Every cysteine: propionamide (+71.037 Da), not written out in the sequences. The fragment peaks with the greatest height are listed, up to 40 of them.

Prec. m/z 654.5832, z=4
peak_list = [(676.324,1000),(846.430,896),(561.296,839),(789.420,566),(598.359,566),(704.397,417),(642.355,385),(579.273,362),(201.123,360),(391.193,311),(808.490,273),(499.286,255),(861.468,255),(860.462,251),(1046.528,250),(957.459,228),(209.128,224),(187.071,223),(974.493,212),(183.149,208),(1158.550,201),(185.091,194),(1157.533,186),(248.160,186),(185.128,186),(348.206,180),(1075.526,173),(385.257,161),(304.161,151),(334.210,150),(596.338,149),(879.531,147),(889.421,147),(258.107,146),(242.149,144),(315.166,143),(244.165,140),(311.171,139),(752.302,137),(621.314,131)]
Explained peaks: y2 +ER 304.161 | y3 +S 391.193 | y5 +GL 561.296 | y6 +D 676.324 | y7 +L 789.420 | y8 +G 846.430 | y9 +Q 974.493 | y10 +T 1075.526 | b5 499.286 | b6 +V 598.359 | b7 2+ +P 348.206 | b8 +L 808.490 | b9 +A 879.531 | y9-NH3 957.459 | LA internal 185.128 | GE internal 187.071 | LS internal 201.123 | LAG internal 242.149
Hits:
  VDKGVVPLAGTDGETTTQGLDGLSER, probability 99%
Precursor error: -1.9 ppm
Intensity explained: 60%
Organism: Homo sapiens
Order not shown by the fragments: V1-V5, G10-T16, G22-L23, E25-R26

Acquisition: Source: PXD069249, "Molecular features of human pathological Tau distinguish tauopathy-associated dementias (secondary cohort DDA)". The biological source of the sample is Homo sapiens. Sample details: material: brain tissue, Brodmann area 39; extract: sarkosyl-insoluble fraction; clinical group: corticobasal degeneration. Enzymatic digestion was performed using trypsin. MS instrument: Q Exactive HF | fragmentation: HCD.